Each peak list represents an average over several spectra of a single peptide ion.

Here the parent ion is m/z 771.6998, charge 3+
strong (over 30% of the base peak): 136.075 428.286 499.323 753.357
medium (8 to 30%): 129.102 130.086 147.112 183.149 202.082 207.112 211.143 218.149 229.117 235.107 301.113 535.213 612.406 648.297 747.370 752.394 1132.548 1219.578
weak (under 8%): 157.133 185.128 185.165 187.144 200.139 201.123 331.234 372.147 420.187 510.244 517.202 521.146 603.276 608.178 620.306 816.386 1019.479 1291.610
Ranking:
#1 YAGQDIVSNASC[Carbamidomethyl]TT[Oxidation]NCLAPLAK	0.99
Modifications: carbamidomethylation on C12 and oxidation on T14
Order taken from the database: Y1-A2, G3-Q4, S8-A10, S11-C16
Peak labels:
y1-H2O	129.10
y1-NH3	130.09
imm(Y)	136.08
y1	147.11
LA-CO internal	157.13
PL-CO internal	183.15
LA internal	185.13
y2-H2O	200.14
y2-NH3	201.12
SN internal	202.08
a2	207.11
PL internal	211.14
y2	218.15
DI internal	229.12
b2	235.11
GQD internal	301.11
y3	331.23
AGQD internal	372.15
b4	420.19
y4	428.29
y5	499.32
b5-H2O	517.20
b5	535.21
y6	612.41
a6	620.31
b6	648.30
b7	747.37
b8-H2O	816.39
b10	1019.48

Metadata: Species sampled: Escherichia coli. Fragmentation technique: HCD.